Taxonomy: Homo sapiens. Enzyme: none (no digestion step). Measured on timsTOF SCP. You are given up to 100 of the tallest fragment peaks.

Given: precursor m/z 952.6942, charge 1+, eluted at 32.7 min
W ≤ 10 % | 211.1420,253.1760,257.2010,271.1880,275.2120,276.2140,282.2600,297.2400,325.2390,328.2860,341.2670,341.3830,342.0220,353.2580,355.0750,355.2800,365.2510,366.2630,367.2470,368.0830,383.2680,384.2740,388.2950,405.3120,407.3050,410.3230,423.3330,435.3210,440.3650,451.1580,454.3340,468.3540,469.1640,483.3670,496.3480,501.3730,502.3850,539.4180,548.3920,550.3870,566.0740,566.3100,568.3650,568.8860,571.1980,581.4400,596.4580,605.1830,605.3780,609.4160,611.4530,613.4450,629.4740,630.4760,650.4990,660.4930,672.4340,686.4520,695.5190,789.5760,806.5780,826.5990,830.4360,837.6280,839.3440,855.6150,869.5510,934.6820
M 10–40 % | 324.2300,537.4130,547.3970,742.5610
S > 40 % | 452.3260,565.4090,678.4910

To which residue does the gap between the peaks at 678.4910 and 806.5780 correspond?
The gap is 128.0870, which matches lysine (K), residue mass 128.0950.

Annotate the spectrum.
y2 +KK: 275.21
y3 +I: 388.30
y4 +I: 501.37
y5 +K: 629.47
y6 +L: 742.56
b2 +PL: 211.14
b3 +L: 324.23
b4 +K: 452.33
b5 +I: 565.41
b6 +I: 678.49
b7 +K: 806.58
y2-18: 257.20
y4-18: 483.37
b5-18: 547.40
b5-17: 548.39
b6-18: 660.49
b7-17: 789.58
a5: 537.41
a6: 650.50
precursor-18: 934.68
internal LLKI: 468.35
b3 iso1: 325.24
y4 iso1: 502.39

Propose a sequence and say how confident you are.
PLLKIIKK - very strong

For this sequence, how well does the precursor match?
Theoretical m/z 952.6917; mass error +2.6 ppm.